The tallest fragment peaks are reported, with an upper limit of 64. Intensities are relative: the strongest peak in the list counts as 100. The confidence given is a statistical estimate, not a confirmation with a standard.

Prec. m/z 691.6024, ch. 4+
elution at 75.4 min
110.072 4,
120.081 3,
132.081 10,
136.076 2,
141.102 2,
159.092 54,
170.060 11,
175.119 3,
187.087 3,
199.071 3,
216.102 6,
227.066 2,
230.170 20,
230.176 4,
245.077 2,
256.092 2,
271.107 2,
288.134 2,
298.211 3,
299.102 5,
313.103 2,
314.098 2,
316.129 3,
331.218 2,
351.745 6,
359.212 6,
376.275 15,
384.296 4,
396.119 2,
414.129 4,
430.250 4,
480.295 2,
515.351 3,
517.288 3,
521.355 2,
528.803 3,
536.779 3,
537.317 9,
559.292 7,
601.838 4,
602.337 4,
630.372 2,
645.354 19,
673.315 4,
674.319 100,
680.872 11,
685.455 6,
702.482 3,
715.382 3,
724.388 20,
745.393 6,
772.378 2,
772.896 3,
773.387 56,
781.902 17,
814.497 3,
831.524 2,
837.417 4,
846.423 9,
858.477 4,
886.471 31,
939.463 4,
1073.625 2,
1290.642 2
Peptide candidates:
1) [+229.1629]-EAEDVIWEDSASENQEGLRK[+229.1629] 0.99
Formula: C112[13C]8H189N29[15N]2O43 | Precursor mass error: +1.5 ppm | Explained intensity: 83% | Cleavages seen: 17 of 19 | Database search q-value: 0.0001 | Protein's organism: Homo sapiens | Residues the ladder does not order: G17-R19
Interpreted peaks: 674.32 [b4], 773.39 [b5], 159.09 [W immonium], 886.47 [b6], 230.17 [cleaved tag], 724.39 [y11++], 645.35 [y9++], 781.90 [y12++], 376.28 [y1], 680.87 [y10++], 846.42 [y13++], 537.32 [y7++], 559.29 [b3], 359.21 [b1], 745.39 [a5], 351.75 [y4++], 685.46 [y4-NH3], 602.34 [y8++ 13C], 601.84 [y8++], 430.25 [b2], 939.46 [y14++], 837.42 [y13-H2O++], 858.48 [a6], 814.50 [y5-NH3], 772.90 [y12-H2O++], 515.35 [y2-NH3], 715.38 [y11-H2O++], 316.13 [int WE], 702.48 [y4], 528.80 [y7-NH3++], 245.08 [int ED], 288.13 [int WE-CO], 331.22 [a1], 480.30 [y6++], 831.52 [y5], 1073.63 [y7], 227.07 [int ED-H2O]

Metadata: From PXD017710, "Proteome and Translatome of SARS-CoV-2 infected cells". The biological material was derived from Homo sapiens. The sample: run type: fraction series; material: cells; fraction: 1. Cleavage enzyme: trypsin. MS/MS on Q Exactive HF, fragmentation by HCD.